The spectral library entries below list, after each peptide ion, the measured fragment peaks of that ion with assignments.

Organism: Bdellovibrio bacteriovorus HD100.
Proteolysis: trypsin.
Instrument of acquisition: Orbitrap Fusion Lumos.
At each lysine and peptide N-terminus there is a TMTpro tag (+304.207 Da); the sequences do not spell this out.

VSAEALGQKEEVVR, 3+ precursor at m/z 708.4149
226.824; 13
230.170; 6
233.179; 3
305.214; 8 <whole tag>
373.255; 7 <y3>
376.286; 6 <a1>
404.282; 15 <b1>
451.319; 5
491.314; 3 <b2>
502.297; 8 <y4>
562.351; 5 <b3>
594.306; 9
595.308; 30
624.864; 4 <y8 2+>
680.396; 6
691.393; 13 <b4>
702.412; 4 <precursor-H2O 3+>
716.924; 7 <y10 2+>
762.429; 12 <b5>
811.470; 6 <b10 2+>
860.478; 17 <y13 2+>
875.513; 6 <b6>
875.992; 7 <b11 2+>
975.053; 8 <b13 2+>
981.550; 49
982.050; 100
983.554; 61
996.548; 7
1248.720; 12 <y8>
1361.809; 4 <y9>
1432.847; 5 <y10>
1559.822; 5
1719.956; 8 <y13>
1800.957; 12
1802.957; 21
1808.971; 19
1812.992; 10
1814.983; 5
1831.959; 5
1836.980; 4
Probability correct: 99%

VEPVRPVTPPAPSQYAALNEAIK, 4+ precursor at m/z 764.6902
136.075; 11 <imm(Y)>
226.822; 4
230.170; 3
244.092; 5 <int(NE)>
295.139; 7 <int(PSQ-H2O)>
305.213; 3 <whole tag>
313.150; 8 <int(PSQ)>
315.129; 3 <int(NEA)>
404.283; 3 <b1>
418.298; 3
443.277; 3 <b5 2+>
450.316; 3
451.319; 47 <y1>
515.641; 4
533.324; 4 <b2>
544.655; 3
564.403; 29 <y2>
582.855; 3 <b8-H2O 2+>
591.861; 15 <b8 2+>
635.439; 20 <y3>
641.692; 12
688.914; 3 <b10 2+>
710.434; 8
724.431; 100 <b11 2+>
807.469; 6 <b13-H2O 2+>
808.107; 6
816.475; 12 <b13 2+>
866.504; 6
878.524; 12 <y5>
880.503; 37 <b14 2+>
962.035; 11 <b15 2+>
991.607; 3 <y6>
997.553; 14 <b16 2+>
1033.072; 14 <b17 2+>
1182.714; 3 <b8>
1366.834; 3
1368.830; 3
1371.858; 3
1372.847; 8
1447.854; 3 <b11>
Probability correct: 99%

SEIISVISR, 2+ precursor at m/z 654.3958
175.119; 19 <y1>
226.812; 9
226.827; 23
230.170; 6
233.180; 3
245.124; 6 <y2-NH3>
262.150; 4 <y2>
305.215; 3 <whole tag>
323.224; 3
358.209; 4 <y3-NH3>
375.235; 4 <y3>
392.246; 4 <b1>
408.743; 5
417.748; 3
451.320; 6
474.303; 4 <y4>
521.287; 11 <b2>
561.333; 4 <y5>
562.344; 3
606.379; 4 <a3>
634.374; 23 <b3>
645.391; 13 <precursor-H2O 2+>
674.420; 6 <y6>
747.456; 11 <b4>
787.502; 11 <y7>
816.476; 12 <b5-H2O>
834.489; 15 <b5>
915.550; 11 <b6-H2O>
916.542; 10 <y8>
933.557; 7 <b6>
1003.582; 5
1046.644; 5 <b7>
1075.609; 4
1078.625; 5
1129.628; 15
1135.645; 9
1146.648; 95
1147.649; 100
1150.659; 86
1152.667; 83
Probability correct: 99%